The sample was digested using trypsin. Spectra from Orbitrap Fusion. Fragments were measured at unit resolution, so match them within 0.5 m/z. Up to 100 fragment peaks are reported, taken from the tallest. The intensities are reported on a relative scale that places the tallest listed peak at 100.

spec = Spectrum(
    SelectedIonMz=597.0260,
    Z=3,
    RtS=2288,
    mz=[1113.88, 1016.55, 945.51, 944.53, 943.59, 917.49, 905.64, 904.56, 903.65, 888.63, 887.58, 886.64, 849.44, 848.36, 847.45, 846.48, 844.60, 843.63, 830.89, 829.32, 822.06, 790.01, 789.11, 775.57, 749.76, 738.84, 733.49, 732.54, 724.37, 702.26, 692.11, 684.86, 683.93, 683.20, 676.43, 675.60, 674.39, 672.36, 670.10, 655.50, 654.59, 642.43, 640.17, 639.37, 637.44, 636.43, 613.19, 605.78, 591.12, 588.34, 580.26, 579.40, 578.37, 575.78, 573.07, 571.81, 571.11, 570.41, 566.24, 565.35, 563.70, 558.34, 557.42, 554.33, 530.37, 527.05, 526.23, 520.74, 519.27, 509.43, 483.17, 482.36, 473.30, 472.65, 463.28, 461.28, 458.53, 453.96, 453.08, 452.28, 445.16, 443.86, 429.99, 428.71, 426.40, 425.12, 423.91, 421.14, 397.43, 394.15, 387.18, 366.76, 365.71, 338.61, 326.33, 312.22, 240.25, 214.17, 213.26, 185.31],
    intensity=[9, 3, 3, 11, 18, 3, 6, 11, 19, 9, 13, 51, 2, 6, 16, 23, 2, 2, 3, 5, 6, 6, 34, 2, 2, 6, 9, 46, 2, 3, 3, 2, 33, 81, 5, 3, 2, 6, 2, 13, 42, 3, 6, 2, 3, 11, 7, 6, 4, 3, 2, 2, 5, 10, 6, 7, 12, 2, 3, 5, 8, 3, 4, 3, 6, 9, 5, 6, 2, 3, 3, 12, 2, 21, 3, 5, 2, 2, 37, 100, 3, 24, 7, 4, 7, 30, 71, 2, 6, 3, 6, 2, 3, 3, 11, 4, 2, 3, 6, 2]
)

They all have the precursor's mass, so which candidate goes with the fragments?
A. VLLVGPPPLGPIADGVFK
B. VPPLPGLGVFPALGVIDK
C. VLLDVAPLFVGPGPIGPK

A, sequence VLLVGPPPLGPIADGVFK. Count the b and y ions that match: 23 for A, 4 for B and 4 for C.

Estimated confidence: 99%
Marked peaks: 213.26 = b(2), 326.33 = b(3), 423.91 = y(8)^2, 443.86 = b(9)^2, 452.28 = y(9)^2, 472.65 = b(10)^2, 482.36 = b(5), 483.17 = b(5) isotope, 557.42 = y(11)^2, 565.35 = y(5), 636.43 = y(6), 637.44 = y(6) isotope, 654.59 = y(13)^2, 676.43 = b(7), 683.20 = y(14)^2, 732.54 = y(15)^2, 789.11 = y(16)^2, 822.06 = b(17)^2, 846.48 = y(8), 847.45 = y(8) isotope, 886.64 = b(9), 887.58 = b(9) isotope, 903.65 = y(9), 904.56 = y(9) isotope, 943.59 = b(10), 944.53 = b(10) isotope, 1016.55 = y(10)